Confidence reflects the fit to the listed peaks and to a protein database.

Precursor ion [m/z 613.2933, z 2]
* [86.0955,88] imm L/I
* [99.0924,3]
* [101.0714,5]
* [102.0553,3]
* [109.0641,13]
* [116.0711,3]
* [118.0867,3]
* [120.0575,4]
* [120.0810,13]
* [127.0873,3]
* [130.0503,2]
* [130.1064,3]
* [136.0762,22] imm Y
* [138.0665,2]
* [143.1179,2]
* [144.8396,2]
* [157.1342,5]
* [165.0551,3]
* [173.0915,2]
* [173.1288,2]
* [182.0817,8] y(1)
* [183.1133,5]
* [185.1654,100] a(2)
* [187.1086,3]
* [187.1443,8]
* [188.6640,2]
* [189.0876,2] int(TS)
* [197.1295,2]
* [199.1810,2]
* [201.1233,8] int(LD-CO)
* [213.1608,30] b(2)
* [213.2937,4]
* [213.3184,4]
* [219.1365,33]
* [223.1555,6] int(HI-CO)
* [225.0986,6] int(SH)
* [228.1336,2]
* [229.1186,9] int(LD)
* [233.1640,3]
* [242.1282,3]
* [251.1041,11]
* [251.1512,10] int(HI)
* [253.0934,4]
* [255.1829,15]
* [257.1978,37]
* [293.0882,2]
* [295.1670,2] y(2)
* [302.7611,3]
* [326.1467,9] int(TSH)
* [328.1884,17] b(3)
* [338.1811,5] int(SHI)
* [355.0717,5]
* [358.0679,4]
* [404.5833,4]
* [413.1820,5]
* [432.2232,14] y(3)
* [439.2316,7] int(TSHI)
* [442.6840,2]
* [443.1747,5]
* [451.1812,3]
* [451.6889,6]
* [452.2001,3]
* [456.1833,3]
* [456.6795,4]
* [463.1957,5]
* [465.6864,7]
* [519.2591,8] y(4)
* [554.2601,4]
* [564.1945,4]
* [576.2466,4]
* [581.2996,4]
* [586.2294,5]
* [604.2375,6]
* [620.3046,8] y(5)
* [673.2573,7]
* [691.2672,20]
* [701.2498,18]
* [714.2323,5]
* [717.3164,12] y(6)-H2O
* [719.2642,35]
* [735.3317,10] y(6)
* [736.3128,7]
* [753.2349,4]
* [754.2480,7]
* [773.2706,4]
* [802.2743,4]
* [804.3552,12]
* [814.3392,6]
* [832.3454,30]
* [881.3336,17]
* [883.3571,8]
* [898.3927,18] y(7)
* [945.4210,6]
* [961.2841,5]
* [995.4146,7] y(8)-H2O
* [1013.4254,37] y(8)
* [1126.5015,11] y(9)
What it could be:
1) VLDYDTSHIY, 99%
Molecular formula: C56H80N12O19
Monoisotopic mass: 1224.5663 Da
Share of listed intensity explained: 48%
Backbone bonds with an ion: 9 of 9
Protein: Disintegrin and metalloproteinase domain-containing protein 10 (ADAM10, O14672)
Order not fixed by the main ion series: none

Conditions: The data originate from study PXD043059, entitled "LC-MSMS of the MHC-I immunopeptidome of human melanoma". The analysed material came from Homo sapiens. Sample details: extract: MHC class I immunoprecipitated peptides. Protease: none. Recorded on orbitrap.